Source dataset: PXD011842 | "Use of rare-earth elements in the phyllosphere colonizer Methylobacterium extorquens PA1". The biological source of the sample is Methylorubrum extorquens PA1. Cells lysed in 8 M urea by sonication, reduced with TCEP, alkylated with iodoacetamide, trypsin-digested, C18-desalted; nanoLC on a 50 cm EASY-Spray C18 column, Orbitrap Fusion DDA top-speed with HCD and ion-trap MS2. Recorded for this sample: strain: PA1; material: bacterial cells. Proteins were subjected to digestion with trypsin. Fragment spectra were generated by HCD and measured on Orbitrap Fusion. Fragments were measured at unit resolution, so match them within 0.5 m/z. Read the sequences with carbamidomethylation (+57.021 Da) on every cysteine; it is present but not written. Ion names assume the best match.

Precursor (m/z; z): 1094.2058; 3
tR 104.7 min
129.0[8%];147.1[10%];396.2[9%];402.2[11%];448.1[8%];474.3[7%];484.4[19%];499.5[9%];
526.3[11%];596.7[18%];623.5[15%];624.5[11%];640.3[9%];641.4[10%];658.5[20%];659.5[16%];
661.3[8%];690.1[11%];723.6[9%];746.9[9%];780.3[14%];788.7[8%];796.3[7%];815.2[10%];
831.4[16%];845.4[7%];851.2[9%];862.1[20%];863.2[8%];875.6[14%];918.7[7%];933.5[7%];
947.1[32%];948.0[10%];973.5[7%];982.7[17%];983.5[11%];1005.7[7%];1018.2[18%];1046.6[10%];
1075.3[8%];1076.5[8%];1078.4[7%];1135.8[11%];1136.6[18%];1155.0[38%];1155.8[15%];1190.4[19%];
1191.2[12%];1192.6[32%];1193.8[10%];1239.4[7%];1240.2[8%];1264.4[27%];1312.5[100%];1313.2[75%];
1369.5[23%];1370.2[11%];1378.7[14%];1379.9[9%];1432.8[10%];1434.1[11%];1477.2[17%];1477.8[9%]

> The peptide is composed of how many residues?
Residue count: 34.

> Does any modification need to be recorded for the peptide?
No reportable modification.

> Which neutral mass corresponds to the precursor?
3279.596 Da, calculated as (m/z − 1.00728) × 3.

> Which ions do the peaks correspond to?
147.1 [y1], 402.2 [y4], 484.4 [y10²⁺], 1135.8 [y12], 1192.6 [y13], 1378.7 [y14], 690.1 [y14²⁺], 862.1 [y17²⁺], 918.7 [y18²⁺], 947.1 [y19²⁺], 982.7 [y20²⁺], 1018.2 [y21²⁺], 1155.0 [y23²⁺], 1190.4 [y24²⁺], 1312.5 [y26²⁺], 1369.5 [y27²⁺], 1477.2 [y30²⁺], 658.5 [b8], 973.5 [b11], 723.6 [b16²⁺], 780.3 [b17²⁺], 129.0 [y1-H2O], 526.3 [b7-H2O], 640.3 [b8-H2O], 641.4 [b8-NH3], 1193.8 [y13 iso1], 1379.9 [y14 iso1]

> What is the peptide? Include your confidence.
- LAGSSGANPFACIAAGIACLWGPAHGGANEAALK [secure, 99%]

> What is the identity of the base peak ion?
The peak at m/z 1312.5 belongs to y26²⁺, i.e. the last 26 residues (PFACIAAGIACLWGPAHGGANEAALK), charge 2+.

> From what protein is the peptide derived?
Citrate synthase (gltA, A0A1S1NWJ6), residues 241 to 274.

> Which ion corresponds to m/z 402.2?
Assignment for m/z 402.2: y4, i.e. the last 4 residues (AALK), charge 1+.

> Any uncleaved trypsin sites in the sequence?
Missed cleavages: none.